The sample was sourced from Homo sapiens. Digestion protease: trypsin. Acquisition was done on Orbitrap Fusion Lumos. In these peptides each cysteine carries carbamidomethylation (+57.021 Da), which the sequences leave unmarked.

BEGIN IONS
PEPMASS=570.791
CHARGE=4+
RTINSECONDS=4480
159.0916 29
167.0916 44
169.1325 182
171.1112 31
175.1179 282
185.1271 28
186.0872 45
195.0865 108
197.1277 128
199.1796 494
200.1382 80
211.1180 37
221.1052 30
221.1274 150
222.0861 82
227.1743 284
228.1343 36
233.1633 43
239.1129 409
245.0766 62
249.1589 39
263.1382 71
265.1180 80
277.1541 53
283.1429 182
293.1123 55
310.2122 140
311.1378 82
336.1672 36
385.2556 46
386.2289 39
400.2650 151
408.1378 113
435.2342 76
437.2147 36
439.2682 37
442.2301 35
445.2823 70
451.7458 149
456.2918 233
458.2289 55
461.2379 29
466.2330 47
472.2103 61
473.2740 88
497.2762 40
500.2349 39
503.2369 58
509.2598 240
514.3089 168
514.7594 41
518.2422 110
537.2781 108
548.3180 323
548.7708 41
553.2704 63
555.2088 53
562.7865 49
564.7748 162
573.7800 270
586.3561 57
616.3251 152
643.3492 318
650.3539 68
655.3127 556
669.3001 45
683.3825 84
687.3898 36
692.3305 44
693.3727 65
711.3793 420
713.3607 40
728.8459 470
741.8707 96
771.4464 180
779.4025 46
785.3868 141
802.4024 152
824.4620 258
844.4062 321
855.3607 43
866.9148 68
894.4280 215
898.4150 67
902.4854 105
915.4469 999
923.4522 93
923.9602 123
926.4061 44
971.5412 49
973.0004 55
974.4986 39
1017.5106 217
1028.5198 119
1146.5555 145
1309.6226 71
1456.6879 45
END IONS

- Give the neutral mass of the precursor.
  2279.135 Da, obtained as 4 × (m/z − 1.00728).

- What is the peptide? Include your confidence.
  {"THPVLYLFYEDMKENPKR": "very strong"}

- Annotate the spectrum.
  169.1325: internal-PV-CO, 175.1179: y(1), 197.1277: internal-PV, 211.1180: a(2), 221.1052: b(2)-H2O, 239.1129: b(2), 245.0766: internal-ED, 249.1589: internal-LY-CO, 265.1180: internal-YE-CO, 277.1541: internal-LY, 283.1429: internal-FY-CO, 293.1123: internal-YE, 310.2122: internal-PVL, 311.1378: internal-FY, 336.1672: b(3), 386.2289: y(6)^2, 400.2650: y(3), 408.1378: internal-YED, 435.2342: b(4), 437.2147: y(10)^3, 451.7458: y(7)^2, 473.2740: internal-PVLY, 497.2762: y(4)-NH3, 509.2598: y(8)^2, 514.3089: y(4), 548.3180: b(5), 555.2088: internal-FYED, 564.7748: y(9)-H2O^2, 573.7800: y(9)^2, 586.3561: internal-PVLYL, 643.3492: y(5), 655.3127: y(10)^2, 683.3825: a(6), 693.3727: b(6)-H2O, 711.3793: b(6), 728.8459: y(11)^2, 771.4464: y(6), 785.3868: y(12)^2, 824.4620: b(7), 866.9148: y(13)^2, 902.4854: y(7), 923.4522: y(14)^2, 923.9602: y(14)^2 isotope, 971.5412: b(8), 973.0004: y(15)^2, 1017.5106: y(8), 1146.5555: y(9), 1309.6226: y(10), 1456.6879: y(11)

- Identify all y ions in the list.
  y1, y3, y4, y5, y6, y7, y8, y9, y10, y11, y12, y13, y14 and y15.